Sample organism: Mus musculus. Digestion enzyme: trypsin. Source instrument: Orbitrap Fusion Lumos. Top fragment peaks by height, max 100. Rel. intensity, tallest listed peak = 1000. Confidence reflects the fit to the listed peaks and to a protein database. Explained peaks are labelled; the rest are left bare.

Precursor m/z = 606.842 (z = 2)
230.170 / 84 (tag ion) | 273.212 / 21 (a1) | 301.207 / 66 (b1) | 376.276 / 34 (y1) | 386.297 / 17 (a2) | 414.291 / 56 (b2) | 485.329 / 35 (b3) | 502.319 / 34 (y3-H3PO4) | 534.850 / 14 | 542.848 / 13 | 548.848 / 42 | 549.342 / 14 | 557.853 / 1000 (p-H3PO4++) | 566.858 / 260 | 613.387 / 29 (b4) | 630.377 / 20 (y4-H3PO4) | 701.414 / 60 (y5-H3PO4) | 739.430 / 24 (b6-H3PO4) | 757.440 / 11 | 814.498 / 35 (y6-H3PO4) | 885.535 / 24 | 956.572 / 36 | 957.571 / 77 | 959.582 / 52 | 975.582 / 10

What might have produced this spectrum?
[+229.1629]-AIAQGS[+79.9663]K[+229.1629]
Posterior probability: 0.99

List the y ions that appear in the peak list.
y1.

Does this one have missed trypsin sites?
Missed sites: 0.

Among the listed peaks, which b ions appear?
b1, b2, b3 and b4.

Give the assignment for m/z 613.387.
The peak at m/z 613.387 is b4: the first 4 residues (AIAQ), charge 1+.